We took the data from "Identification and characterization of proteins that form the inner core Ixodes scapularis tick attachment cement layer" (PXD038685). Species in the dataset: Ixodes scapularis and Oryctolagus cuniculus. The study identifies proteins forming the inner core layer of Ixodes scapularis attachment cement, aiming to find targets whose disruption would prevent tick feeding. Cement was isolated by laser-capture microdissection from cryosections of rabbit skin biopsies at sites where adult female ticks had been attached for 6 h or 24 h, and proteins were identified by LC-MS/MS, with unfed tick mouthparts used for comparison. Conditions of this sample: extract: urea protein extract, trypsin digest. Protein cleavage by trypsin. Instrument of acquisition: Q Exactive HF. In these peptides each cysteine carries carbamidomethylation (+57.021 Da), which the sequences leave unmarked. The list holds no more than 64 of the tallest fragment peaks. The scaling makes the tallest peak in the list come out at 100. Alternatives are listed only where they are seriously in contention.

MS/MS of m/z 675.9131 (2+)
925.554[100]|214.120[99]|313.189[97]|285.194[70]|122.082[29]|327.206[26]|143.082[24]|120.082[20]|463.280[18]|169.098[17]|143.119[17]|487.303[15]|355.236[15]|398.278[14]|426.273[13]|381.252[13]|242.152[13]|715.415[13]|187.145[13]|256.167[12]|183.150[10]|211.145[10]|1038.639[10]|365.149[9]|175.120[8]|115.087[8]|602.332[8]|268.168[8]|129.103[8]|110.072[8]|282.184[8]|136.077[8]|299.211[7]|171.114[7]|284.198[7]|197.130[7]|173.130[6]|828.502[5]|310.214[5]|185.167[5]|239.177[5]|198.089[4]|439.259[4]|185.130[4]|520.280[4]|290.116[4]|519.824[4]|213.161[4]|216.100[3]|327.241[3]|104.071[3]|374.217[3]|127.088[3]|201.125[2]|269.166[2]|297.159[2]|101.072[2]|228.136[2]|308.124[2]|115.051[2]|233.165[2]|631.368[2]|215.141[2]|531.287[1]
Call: AAAVIPLLDLAQR
Assignment confidence: firm
Explained intensity: 73% | Backbone bonds with an ion: 10 of 12 | Neutral mass: 1349.812 Da
Marked peaks:
175.12 y1+
374.22 y3+
487.30 y4+
602.33 y5+
715.42 y6+
828.50 y7+
925.55 y8+
463.28 y8++
1038.64 y9+
519.82 y9++
143.08 b2+
214.12 b3+
313.19 b4+
426.27 b5+
115.09 a2+
285.19 a4+
398.28 a5+
143.12 internal-AV-CO
171.11 internal-AV
183.15 internal-IP-CO
185.13 internal-LA
185.17 internal-VI-CO
211.15 internal-IP
213.16 internal-VI
242.15 internal-AAV
284.20 internal-AVI
310.21 internal-VIP
355.24 internal-AAVI
381.25 internal-AVIP
439.26 internal-PLLD
101.07 immonium Q